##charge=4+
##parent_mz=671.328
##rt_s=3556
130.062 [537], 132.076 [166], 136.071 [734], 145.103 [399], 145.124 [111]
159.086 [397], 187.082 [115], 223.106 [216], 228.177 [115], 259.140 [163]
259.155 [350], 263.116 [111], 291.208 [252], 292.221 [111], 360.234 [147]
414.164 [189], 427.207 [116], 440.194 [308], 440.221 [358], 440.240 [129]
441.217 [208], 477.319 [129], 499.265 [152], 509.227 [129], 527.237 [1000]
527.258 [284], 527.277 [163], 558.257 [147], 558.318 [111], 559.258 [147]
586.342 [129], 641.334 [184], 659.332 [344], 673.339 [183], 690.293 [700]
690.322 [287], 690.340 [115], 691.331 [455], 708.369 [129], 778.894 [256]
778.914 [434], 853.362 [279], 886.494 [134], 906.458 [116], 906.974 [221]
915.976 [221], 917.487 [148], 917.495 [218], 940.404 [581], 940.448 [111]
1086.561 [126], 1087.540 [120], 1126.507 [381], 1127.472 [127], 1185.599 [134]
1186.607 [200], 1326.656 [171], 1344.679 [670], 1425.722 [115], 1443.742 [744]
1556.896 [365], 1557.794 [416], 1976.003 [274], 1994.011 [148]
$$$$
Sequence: [+144.1021]-NPSDSK[+144.1021]PESNVLWSYYSC[+45.9877]K[+144.1021]
Probability correct: 50%
Not ruled out: [+144.1021]-NPSDSK[+144.1021]PESNVIWSYYSC[+45.9877]K[+144.1021] - 50%
Annotated peaks for the first candidate: b1 259.155, int. SYY 414.164, b7-NH3^2 499.265, y3-H2O 509.227, y3 527.237, b4 558.257, b12^2 778.914, y5 853.362, b14-H2O^2 906.458, b6 917.495, y6 940.404, b10-H2O 1326.656, b10 1344.679, b11-H2O 1425.722, b11 1443.742, b15-NH3 1976.003

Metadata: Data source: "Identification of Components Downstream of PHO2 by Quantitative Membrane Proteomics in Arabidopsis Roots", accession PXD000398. Species sampled: Arabidopsis thaliana. Sample conditions: material: root; fraction: SCX fraction 48. Proteolysis: trypsin. The instrument in this experiment was TripleTOF 5600.